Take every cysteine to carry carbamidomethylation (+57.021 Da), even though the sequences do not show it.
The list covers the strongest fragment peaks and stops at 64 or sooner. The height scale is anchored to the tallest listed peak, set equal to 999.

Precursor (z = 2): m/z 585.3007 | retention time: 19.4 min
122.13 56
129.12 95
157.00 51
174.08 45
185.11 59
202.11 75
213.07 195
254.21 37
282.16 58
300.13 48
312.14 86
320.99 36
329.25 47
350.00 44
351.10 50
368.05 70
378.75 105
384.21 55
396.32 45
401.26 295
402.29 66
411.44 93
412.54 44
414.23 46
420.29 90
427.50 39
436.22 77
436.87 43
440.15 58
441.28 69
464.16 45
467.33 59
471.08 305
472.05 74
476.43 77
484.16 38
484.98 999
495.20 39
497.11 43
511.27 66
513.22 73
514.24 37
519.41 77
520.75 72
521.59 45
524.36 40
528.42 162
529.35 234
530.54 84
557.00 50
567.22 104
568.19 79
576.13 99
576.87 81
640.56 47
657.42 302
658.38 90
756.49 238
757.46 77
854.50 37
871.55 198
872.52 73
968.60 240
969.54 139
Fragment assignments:
m/z 401.26: y3 +PRE
m/z 529.35: y4 +K
m/z 657.42: y5 +Q
m/z 329.25: y5^2
m/z 756.49: y6 +V
m/z 378.75: y6^2
m/z 871.55: y7 +D
m/z 968.60: y8 +P
m/z 484.98: y8^2
m/z 528.42: y9^2 +S
m/z 202.11: b3 +GGS
m/z 414.23: b5 +PD
m/z 513.22: b6 +V
m/z 384.21: y3-NH3
m/z 854.50: y7-NH3
m/z 495.20: b6-H2O
m/z 174.08: a3
m/z 576.13: precursor-H2O^2
m/z 402.29: y3 M+1
m/z 530.54: y4 M+1
m/z 658.38: y5 M+1
m/z 757.46: y6 M+1
m/z 872.52: y7 M+1
m/z 969.54: y8 M+1
Possible sequences:
#1 GGSPDVQKPRE | 99%
Modifications: none
Bonds covered: 7 of 10
Protein match: Methyltransferase type 11 domain-containing protein (Tb09.211.4740, Q38D36)
Residues: 376-386
Protein's organism: Trypanosoma brucei
Residues the ladder does not order: P9-E11

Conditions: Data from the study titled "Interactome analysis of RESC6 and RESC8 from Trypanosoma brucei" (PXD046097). Taxonomy: Trypanosoma brucei. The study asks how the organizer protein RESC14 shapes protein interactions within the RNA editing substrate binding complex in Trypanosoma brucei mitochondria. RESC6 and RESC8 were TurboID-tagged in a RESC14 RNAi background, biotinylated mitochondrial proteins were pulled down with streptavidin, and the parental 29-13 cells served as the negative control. Experimental condition: strain: procyclic form 29-13; material: mitochondrial extract; extract: streptavidin pulldown of biotinylated proteins; genotype: RESC8-TurboID, RESC14 RNAi. Proteins were subjected to digestion with trypsin. The peptide ions were fragmented by HCD; the mass spectrometer was Orbitrap Fusion Lumos. Fragment tolerance: 0.5 m/z.